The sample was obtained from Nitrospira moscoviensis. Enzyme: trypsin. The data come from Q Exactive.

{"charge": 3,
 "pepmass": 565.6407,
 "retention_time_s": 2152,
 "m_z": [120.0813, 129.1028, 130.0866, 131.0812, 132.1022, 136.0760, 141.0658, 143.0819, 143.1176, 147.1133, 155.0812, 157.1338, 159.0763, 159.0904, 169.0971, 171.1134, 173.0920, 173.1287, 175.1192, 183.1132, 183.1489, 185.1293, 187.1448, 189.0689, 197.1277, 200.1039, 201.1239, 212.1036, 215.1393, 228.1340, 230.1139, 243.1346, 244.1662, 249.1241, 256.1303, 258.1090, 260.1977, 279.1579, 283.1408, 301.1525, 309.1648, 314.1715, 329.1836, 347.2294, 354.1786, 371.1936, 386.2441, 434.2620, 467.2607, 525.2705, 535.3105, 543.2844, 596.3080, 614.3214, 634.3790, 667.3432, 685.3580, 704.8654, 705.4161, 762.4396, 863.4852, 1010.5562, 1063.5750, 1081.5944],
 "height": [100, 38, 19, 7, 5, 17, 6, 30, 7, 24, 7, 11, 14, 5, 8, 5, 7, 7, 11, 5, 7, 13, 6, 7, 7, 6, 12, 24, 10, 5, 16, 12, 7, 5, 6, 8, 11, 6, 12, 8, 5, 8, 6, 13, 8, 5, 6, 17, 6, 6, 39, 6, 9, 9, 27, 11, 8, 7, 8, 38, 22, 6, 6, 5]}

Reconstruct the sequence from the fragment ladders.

Neutral mass 1693.900 Da (precursor m/z 565.6407, 3+).

y series, read from the C-terminus, starting from water plus a proton (19.018):
y1 147.1133: +128.0955 = K
y2 260.1977: +113.0844 = L/I
y3 347.2294: +87.0317 = S
y4 434.2620: +87.0326 = S
y5 535.3105: +101.0485 = T
y6 634.3790: +99.0685 = V
y7 705.4161: +71.0371 = A
y8 762.4396: +57.0235 = G
y9 863.4852: +101.0456 = T
y10 1010.5562: +147.0710 = F
y11 1081.5944: +71.0382 = A
Step from the final y ion to the whole peptide (MH+): 613.31 = a gap that this step does not resolve

Stepping through the b ions from the N-terminus, beginning from a proton (1.007):
b2 143.0819: +142.0746 = possibly A + A
b3 200.1039: +57.0220 = G
b4 301.1525: +101.0486 = T
b ion 614.3214: +313.1689 = a gap that this step does not resolve
b ion 685.3580: +71.0366 = A

Combined: [142.0746]GT[313.1689]AFTGAVTSSLK. These steps give only the mass of each gap. I and L are not distinguished.

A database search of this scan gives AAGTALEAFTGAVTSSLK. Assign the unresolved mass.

- AA: calculated 142.074, observed 142.0746
- ALE: calculated 313.164, observed 313.1689
The whole peptide comes to 1693.889 Da, against 1693.900 measured.

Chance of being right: 99%
Labelled peaks: 120.08 -> immonium F, 129.10 -> y1-H2O, 130.09 -> y1-NH3, 131.08 -> internal GT-CO, 141.07 -> internal GT-H2O, 143.08 -> b2, 143.12 -> internal AV-CO, 147.11 -> y1, 155.08 -> internal TA-H2O, 157.13 -> internal AL-CO, 159.08 -> internal GT, 171.11 -> internal AV, 173.09 -> internal TA, 173.13 -> internal VT-CO, 183.11 -> internal VT-H2O, 185.13 -> internal AL, 200.10 -> b3, 201.12 -> internal VT, 212.10 -> internal AGT-H2O, 215.14 -> internal LE-CO, 228.13 -> internal GAV, 230.11 -> internal AGT, 243.13 -> internal LE, 249.12 -> internal FT, 260.20 -> y2, 283.14 -> b4-H2O, 301.15 -> b4, 314.17 -> internal ALE, 329.18 -> internal TGAV, 347.23 -> y3, 354.18 -> b5-H2O, 434.26 -> y4, 467.26 -> b6-H2O, 535.31 -> y5, 596.31 -> b7-H2O, 614.32 -> b7, 634.38 -> y6, 667.34 -> b8-H2O, 685.36 -> b8, 705.42 -> y7, 762.44 -> y8, 863.49 -> y9, 1010.56 -> y10, 1063.58 -> y11-H2O, 1081.59 -> y11